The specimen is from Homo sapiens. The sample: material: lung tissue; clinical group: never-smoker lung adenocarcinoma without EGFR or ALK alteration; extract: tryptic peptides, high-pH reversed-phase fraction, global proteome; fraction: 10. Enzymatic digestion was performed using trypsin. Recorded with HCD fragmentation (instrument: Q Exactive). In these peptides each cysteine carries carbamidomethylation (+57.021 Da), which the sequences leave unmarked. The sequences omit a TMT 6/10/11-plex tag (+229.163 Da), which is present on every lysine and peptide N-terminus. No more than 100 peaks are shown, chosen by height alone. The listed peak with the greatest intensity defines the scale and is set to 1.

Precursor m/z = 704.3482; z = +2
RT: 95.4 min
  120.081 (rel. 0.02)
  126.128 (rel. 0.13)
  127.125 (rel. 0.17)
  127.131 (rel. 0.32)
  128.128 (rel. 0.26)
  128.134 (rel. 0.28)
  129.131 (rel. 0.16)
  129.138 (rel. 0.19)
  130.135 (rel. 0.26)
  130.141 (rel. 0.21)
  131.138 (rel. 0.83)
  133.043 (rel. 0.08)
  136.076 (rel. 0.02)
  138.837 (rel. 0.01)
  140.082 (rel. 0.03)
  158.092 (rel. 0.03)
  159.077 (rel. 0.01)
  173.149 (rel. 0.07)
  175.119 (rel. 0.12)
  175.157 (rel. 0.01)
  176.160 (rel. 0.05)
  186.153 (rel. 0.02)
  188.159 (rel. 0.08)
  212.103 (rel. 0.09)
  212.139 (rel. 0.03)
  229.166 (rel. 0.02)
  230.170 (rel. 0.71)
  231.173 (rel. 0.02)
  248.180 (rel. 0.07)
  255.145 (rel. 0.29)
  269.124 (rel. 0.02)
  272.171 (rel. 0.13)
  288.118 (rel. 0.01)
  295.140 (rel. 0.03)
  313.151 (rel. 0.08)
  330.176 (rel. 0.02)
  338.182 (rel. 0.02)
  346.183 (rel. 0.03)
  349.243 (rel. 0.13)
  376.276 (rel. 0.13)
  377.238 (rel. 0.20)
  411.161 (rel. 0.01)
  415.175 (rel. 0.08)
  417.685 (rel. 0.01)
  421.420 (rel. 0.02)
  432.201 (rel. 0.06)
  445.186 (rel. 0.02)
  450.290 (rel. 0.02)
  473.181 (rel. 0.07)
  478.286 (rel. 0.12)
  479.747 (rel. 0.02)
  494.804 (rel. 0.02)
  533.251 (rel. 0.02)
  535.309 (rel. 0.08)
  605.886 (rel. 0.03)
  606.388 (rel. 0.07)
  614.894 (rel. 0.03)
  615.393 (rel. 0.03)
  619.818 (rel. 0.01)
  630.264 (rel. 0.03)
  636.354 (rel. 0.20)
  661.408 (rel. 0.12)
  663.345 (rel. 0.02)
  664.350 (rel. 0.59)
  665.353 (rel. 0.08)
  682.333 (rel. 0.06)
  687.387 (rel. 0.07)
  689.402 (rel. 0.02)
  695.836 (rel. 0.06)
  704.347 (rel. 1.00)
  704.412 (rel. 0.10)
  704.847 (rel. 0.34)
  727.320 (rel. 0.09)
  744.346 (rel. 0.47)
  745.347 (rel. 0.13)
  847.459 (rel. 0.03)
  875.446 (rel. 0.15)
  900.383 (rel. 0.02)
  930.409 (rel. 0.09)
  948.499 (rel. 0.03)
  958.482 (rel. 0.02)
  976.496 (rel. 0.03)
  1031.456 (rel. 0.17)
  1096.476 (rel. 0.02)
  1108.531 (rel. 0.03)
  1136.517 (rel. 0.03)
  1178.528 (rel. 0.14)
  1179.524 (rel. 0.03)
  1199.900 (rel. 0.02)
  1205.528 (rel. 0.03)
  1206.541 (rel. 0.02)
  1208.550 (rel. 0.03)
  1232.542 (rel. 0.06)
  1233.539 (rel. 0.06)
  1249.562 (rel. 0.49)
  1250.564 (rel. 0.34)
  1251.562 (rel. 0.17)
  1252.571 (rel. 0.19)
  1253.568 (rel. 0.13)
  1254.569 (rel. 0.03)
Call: FTGEPNTCPR
Match confidence: very high
PTMs: only the fixed ones
Precursor mass error: +0.2 ppm
Intensity explained: 74%
Bond coverage: 8 of 9
Organism: Homo sapiens
Measured neutral mass: 1406.682 Da
Residues whose order the peaks leave open: P5-N6
Fragment assignments:
prec++	704.35
reporter	131.14
intact tag	230.17
b4	664.35
y6	744.35
prec++ iso1	704.85
reporter	127.13
y2-NH3	255.15
reporter	128.13
reporter	130.14
reporter	128.13
reporter	130.14
b1	377.24
a4	636.35
reporter	129.14
reporter	127.13
y9	1031.46
reporter	129.13
b6	875.45
a1	349.24
y6 iso1	745.35
reporter	126.13
y2	272.17
y1	175.12
b2	478.29
y8	930.41
y6-NH3	727.32
PN internal	212.10
Imm-C(cam)	133.04
PNT internal	313.15
y3-NH3	415.18
b4 iso1	665.35
b3	535.31
PNTC internal	473.18
prec-NH3++	695.84
y3	432.20
b8	1136.52
b7	976.50
a8	1108.53
y5-NH3	630.26
PNT-H2O internal	295.14
y1-NH3	158.09
a7	948.50
Imm-F	120.08
intact tag iso1	231.17
b7-H2O	958.48
a2	450.29
y4	533.25
TGE internal	288.12
TG internal	159.08